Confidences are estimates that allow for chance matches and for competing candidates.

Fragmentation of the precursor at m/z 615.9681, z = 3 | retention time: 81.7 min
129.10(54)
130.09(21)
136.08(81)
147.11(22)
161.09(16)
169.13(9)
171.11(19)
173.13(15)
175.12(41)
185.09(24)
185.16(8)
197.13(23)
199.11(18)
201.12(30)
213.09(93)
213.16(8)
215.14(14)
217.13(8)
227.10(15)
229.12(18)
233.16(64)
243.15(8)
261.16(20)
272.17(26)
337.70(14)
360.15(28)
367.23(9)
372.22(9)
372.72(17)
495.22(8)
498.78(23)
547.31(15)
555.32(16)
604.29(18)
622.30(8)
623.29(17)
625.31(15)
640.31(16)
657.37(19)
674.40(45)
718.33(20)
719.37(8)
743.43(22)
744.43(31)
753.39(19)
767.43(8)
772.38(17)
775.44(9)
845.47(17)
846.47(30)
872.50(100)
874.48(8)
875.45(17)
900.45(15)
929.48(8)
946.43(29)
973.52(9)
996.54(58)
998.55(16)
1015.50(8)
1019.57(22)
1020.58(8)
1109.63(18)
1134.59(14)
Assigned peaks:
129.10  y1-H2O
130.09  y1-NH3
147.11  y1
495.22  y3-NH3
604.29  b5
622.30  y4-H2O
623.29  y4-NH3
640.31  y4
718.33  b6
753.39  y5
900.45  y6
946.43  b8
1015.50  y7
Candidate peptides:
* GRFQDNLDFIQW(+31.99)FK, low, 40%

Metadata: The study covers Homo sapiens and Mus musculus. Protein cleavage by trypsin. Instrument: Q Exactive (fragmentation by HCD).